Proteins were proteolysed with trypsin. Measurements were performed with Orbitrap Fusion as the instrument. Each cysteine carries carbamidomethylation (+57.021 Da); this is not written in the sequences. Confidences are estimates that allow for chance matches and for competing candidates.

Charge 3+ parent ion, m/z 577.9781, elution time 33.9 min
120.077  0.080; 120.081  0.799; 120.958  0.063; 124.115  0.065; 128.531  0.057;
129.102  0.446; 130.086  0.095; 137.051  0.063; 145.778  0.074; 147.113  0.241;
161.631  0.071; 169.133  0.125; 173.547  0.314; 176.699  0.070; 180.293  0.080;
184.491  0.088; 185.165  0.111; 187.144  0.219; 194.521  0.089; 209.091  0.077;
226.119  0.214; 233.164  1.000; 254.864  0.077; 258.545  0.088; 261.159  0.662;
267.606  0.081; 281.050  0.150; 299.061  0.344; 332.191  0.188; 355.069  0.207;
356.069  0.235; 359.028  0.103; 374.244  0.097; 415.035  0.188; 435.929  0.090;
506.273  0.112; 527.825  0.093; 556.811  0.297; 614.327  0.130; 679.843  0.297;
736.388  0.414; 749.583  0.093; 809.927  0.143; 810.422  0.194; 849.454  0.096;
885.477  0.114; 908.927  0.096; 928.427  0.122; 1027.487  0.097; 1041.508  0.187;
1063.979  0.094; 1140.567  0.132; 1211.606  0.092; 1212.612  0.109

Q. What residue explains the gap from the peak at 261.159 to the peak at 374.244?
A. The residue mass of leucine or isoleucine (L/I) is 113.084, which matches the gap of 113.085.

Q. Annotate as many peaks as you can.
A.
y1 147.113
y3 332.191
y9 885.477
y11++ 556.811
y12++ 614.327
y13++ 679.843
y15++ 809.927
b2 261.159
b3 374.244
b14++ 736.388
y1-H2O 129.102
y1-NH3 130.086
b11-H2O 1212.612
a2 233.164
imm(F) 120.081
y15++ isotope 810.422

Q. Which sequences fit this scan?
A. LFIMDARPTANAVANK, 0.99

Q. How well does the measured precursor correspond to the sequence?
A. Calc. m/z 577.9785, error -0.8 ppm.